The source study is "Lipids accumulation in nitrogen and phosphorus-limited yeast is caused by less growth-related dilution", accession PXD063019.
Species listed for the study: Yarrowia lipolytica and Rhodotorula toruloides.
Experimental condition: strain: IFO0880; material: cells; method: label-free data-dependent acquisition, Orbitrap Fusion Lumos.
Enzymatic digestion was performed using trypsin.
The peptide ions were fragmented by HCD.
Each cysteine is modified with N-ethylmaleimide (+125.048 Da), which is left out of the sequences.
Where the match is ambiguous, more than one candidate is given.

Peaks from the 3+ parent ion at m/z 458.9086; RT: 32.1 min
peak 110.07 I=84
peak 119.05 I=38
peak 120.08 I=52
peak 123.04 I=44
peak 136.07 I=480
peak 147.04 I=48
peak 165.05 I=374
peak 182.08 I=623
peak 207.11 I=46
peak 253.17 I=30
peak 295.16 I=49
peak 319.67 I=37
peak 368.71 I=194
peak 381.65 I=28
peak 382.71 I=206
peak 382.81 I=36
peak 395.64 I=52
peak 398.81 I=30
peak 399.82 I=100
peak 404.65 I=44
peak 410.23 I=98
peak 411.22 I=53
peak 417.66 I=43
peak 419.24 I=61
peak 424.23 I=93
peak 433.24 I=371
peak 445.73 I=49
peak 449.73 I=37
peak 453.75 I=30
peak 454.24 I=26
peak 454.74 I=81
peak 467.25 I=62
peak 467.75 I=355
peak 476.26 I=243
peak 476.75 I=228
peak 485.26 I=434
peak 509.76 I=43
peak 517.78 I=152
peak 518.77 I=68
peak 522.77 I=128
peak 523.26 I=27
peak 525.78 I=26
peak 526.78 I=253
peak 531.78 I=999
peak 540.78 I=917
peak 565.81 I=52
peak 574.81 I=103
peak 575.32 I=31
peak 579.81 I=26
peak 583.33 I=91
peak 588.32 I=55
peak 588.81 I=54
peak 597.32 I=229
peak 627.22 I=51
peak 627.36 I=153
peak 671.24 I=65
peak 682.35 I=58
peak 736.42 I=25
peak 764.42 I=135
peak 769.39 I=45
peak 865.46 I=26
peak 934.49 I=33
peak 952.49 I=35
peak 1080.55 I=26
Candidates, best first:
1. LRVSGGGHTSQLY | high
Modified residues: none; Elemental formula: C59H95N19O19; Matched intensity: 59%; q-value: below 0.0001; Precursor neutral mass: 1373.704 Da; Order taken from the database: L1-G7
Interpreted peaks:
mz,ion
110.07,imm H
136.07,imm Y
182.08,y1
253.17,b2-NH3
295.16,y2
382.71,b8^2
424.23,b9-H2O^2
433.24,b9^2
467.75,b10-H2O^2
476.75,b10^2
531.78,b11-H2O^2
540.78,b11^2
588.32,b12-H2O^2
588.81,b12-NH3^2
597.32,b12^2
627.36,b7
736.42,a8
764.42,b8
865.46,b9
934.49,b10-H2O
952.49,b10
1080.55,b11